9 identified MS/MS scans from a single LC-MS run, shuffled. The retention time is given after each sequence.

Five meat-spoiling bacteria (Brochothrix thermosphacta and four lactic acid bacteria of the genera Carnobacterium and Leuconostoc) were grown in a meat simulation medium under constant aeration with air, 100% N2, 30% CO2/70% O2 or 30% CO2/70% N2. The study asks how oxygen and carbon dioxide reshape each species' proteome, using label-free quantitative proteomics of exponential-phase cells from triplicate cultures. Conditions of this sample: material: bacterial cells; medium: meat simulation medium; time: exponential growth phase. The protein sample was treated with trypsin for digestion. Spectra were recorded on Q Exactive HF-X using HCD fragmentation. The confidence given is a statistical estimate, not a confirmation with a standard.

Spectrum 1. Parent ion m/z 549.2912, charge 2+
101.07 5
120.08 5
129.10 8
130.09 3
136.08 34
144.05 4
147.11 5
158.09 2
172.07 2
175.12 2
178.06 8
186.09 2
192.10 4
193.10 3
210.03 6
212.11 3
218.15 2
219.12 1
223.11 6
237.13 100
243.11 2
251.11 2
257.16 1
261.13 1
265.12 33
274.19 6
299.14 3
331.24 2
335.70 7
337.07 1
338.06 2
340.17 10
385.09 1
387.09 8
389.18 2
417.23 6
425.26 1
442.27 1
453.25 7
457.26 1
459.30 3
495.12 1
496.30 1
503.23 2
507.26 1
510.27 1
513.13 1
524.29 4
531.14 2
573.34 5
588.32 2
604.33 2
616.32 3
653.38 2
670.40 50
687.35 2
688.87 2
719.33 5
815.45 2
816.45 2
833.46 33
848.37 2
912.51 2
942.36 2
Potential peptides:
- TYYPNQLAK, probability 0.99
Peak annotations:
a_2 237.13
y_6 670.40
immonium Y 136.08
y_7 833.46
b_2 265.12
int PNQ 340.17
y_1-H2O 129.10
y_6++ 335.70
int PNQL 453.25
y_7++ 417.23
immonium Q 101.07
y_5 573.34
y_1 147.11
int PNQLA 524.29
y_4 459.30
int PN 212.11
y_1-NH3 130.09
int YPNQ 503.23
y_2 218.15
y_3 331.24
int NQ 243.11
y_4-NH3 442.27
int YP 261.13
Recorded at 36.0 min

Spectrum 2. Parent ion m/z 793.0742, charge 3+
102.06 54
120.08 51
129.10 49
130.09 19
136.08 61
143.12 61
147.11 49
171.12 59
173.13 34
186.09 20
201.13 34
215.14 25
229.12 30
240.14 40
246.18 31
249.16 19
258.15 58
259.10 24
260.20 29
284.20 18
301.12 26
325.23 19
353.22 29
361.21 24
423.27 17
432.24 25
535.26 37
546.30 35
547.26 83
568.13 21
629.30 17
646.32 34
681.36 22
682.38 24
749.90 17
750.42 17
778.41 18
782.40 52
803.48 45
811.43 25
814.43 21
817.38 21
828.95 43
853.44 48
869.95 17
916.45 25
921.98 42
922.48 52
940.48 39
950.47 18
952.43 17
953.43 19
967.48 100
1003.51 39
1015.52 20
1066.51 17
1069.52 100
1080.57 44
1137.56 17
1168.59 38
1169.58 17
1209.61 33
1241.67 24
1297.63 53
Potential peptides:
- KPVEEVEEEVEINATEEYLK, probability 0.99
Peak annotations:
y_8 967.48
b_9 1069.52
immonium Y 136.08
immonium E 102.06
b_11 1297.63
y_6 782.40
y_1 147.11
y_1-H2O 129.10
y_7 853.44
y_9 1080.57
b_8 940.48
b_10 1168.59
b_9++ 535.26
y_10 1209.61
y_2 260.20
b_7 811.43
b_6 682.38
y_5 681.36
y_1-NH3 130.09
b_3 325.23
y_3 423.27
Recorded at 52.1 min

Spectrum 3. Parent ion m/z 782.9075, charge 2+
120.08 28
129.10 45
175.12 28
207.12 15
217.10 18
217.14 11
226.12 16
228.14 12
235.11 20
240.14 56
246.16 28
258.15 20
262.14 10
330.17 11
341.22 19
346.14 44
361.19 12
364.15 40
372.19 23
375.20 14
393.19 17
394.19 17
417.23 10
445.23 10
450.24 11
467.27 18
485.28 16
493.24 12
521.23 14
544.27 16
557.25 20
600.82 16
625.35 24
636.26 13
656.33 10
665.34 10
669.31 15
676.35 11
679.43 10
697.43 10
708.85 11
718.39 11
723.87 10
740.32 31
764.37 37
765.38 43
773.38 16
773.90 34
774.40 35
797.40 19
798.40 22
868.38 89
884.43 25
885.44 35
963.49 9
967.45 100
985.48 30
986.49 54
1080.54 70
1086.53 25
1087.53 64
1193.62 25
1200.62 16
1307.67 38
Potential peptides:
- EKNLLVQC(cam)YQNR, probability 0.99
Peak annotations:
y_7 967.45
y_6 868.38
y_8 1080.54
b_2-H2O 240.14
y_10 1307.67
precursor-NH3++ 774.40
precursor-H2O++ 773.90
y_5 740.32
y_1 175.12
y_9 1193.62
b_3 372.19
b_2 258.15
int NLL 341.22
b_4-H2O 467.27
b_4 485.28
y_11++ 718.39
b_6 697.43
b_6-H2O 679.43
y_3 417.23
Apparently also in the isolation window: FSELTTSGDHIEAR (2+, m/z 781.89): b_2 235.11, y_2 246.16, b_3 364.15, y_3 375.20, y_5 625.35, y_7 797.40, y_8 884.43, y_9 985.48, y_10 1086.53
Recorded at 37.0 min

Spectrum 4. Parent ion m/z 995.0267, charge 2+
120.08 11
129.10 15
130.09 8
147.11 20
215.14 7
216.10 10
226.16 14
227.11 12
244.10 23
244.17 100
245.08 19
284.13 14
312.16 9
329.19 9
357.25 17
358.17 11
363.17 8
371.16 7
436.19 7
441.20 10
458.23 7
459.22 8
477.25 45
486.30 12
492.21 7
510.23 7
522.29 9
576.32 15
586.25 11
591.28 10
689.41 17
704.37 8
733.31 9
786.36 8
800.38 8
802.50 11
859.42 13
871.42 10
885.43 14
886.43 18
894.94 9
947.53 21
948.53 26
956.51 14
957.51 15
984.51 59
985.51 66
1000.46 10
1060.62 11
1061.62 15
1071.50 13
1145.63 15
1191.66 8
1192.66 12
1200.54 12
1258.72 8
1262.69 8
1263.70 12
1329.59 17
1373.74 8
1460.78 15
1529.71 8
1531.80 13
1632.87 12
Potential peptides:
- DAGLTASDIDEVILVGGSTR, probability 0.99
Peak annotations:
y_5 477.25
b_3 244.10
y_7 689.41
y_14 1460.78
y_6 576.32
y_11 1145.63
y_16 1632.87
a_3 216.10
y_13 1373.74
y_12 1258.72
b_5 458.23
Apparently also in the isolation window: AMSDRPQVVPEGSTNFAMISQFVEIPK (3+, m/z 993.51): y_1 147.11, y_2 244.17, y_3 357.25, y_4 486.30, b_7 786.36, b_8 885.43, y_8 947.53, b_9 984.51, y_9 1060.62, y_10 1191.66, y_11 1262.69
Recorded at 60.4 min

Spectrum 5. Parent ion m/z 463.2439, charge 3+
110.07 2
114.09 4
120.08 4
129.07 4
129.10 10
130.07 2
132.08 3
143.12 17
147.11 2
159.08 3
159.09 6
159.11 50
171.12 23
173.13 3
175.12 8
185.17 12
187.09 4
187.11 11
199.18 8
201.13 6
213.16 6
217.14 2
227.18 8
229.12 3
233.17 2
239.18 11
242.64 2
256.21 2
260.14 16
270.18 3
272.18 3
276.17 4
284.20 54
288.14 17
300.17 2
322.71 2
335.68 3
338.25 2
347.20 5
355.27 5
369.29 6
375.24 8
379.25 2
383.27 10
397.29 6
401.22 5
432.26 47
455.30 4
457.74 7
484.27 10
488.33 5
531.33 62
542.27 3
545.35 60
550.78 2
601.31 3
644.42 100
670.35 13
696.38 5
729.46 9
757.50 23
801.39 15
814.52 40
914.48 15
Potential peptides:
- SVTWLMWHTAR, probability 0.99
Peak annotations:
a_2 159.11
y_6 801.39
y_7 914.48
y_5 670.35
b_2 187.11
y_4 484.27
y_1 175.12
y_7++ 457.74
immonium W 159.09
y_3 347.20
y_5++ 335.68
y_8-NH3++ 542.27
y_9++ 601.31
y_8++ 550.78
y_4++ 242.64
immonium H 110.07
Recorded at 51.8 min

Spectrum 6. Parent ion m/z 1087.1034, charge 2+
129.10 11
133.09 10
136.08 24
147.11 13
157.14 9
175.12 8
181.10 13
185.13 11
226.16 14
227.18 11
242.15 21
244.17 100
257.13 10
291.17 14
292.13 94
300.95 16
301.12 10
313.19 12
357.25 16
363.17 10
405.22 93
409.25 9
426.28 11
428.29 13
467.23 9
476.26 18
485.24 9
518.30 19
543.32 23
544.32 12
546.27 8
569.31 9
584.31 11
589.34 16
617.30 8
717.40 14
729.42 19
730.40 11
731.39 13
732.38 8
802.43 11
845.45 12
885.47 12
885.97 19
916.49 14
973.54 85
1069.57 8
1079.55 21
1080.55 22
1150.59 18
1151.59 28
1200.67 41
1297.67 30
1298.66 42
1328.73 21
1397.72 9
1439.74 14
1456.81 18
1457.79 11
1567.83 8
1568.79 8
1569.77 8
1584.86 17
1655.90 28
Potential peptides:
- YQLLAQQQLNPFSVDALPK, probability 0.99
Peak annotations:
y_2 244.17
b_2 292.13
b_3 405.22
y_9 973.54
y_11 1200.67
y_15 1655.90
immonium Y 136.08
y_5 543.32
y_12 1328.73
int QL 242.15
b_4 518.30
y_7 729.42
y_13 1456.81
y_14 1584.86
b_5 589.34
y_3 357.25
y_2-H2O 226.16
b_6 717.40
y_4 428.29
y_1 147.11
b_7 845.45
int LAQ 313.19
int QLLA 426.28
y_1-H2O 129.10
int LA 185.13
int LL 227.18
int QQ 257.13
int LA-CO 157.14
y_14-NH3 1567.83
int PFSVD 546.27
b_9-NH3 1069.57
int PFSVDA 617.30
Recorded at 59.4 min

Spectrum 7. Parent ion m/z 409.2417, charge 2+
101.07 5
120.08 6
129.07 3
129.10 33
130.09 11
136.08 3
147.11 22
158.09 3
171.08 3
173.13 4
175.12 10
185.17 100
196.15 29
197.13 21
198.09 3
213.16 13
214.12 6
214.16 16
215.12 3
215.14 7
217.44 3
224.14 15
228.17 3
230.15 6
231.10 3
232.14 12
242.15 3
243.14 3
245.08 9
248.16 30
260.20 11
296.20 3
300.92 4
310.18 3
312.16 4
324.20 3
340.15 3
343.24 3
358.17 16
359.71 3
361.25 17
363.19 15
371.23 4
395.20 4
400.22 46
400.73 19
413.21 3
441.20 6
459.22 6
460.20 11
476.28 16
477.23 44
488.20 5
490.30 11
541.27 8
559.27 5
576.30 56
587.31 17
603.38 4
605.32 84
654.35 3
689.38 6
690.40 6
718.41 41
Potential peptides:
- VIEDLTK, probability 0.99
Peak annotations:
a_2 185.17
y_5 605.32
y_6 718.41
y_1-H2O 129.10
y_2 248.16
y_1 147.11
int LT-H2O 197.13
precursor-NH3++ 400.73
y_5-H2O 587.31
y_3 361.25
y_4 476.28
int IED 358.17
b_2 213.16
y_1-NH3 130.09
int ED 245.08
int LT 215.14
y_2-H2O 230.15
int EDLT 459.22
y_6++ 359.71
b_3-H2O 324.20
int IE 243.14
int IED-H2O 340.15
y_3-H2O 343.24
Recorded at 33.9 min

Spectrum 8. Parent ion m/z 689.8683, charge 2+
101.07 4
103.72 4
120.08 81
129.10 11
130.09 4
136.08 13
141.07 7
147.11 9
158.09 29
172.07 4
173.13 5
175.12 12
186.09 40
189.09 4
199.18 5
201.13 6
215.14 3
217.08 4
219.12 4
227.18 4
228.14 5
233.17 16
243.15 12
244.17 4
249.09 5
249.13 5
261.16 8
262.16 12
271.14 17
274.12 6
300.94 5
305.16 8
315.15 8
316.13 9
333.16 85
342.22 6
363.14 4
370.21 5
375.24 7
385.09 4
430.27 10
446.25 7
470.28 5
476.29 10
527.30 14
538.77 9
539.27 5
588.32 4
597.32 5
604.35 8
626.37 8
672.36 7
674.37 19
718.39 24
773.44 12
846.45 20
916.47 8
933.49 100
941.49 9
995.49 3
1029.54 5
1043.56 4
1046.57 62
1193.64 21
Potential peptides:
- NAFLSQNQTLSR, probability 0.99
Peak annotations:
y_8 933.49
b_3 333.16
immonium F 120.08
y_9 1046.57
b_2 186.09
a_2 158.09
y_6 718.39
y_10 1193.64
y_7 846.45
int FL-CO 233.17
y_1 175.12
y_2 262.16
y_4 476.29
b_3-NH3 316.13
y_8-NH3 916.47
b_3-H2O 315.15
y_5 604.35
int FL 261.16
a_3 305.16
b_4 446.25
y_3 375.24
int LS 201.13
y_9-NH3 1029.54
y_10++ 597.32
int LS-CO 173.13
immonium Q 101.07
int AF 219.12
y_10-H2O++ 588.32
int TL 215.14
Recorded at 40.2 min

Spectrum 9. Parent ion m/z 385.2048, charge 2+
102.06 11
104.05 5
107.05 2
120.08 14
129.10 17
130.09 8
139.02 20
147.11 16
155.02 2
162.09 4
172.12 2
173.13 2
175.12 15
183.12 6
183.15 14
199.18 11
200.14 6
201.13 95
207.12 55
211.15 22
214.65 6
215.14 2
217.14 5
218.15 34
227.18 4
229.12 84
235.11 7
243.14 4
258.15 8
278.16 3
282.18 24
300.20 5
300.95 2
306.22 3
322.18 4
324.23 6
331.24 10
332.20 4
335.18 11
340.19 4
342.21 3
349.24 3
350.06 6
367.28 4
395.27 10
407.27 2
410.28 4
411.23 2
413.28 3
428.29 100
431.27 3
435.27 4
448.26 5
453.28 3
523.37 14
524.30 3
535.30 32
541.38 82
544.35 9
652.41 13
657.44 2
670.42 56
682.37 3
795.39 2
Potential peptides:
- SFSLGMK, probability 0.99
Peak annotations:
a_2 207.12
y_5 535.30
y_1-H2O 129.10
y_1 147.11
immonium F 120.08
y_3 335.18
y_1-NH3 130.09
b_2 235.11
immonium M 104.05
y_4 448.26
y_6 682.37
y_2 278.16
Apparently also in the isolation window: VELPIAK (2+, m/z 385.25): y_2 218.15, b_2 229.12, y_3 331.24, b_3 342.21, y_4 428.29, y_5 541.38, y_6 670.42
Recorded at 42.6 min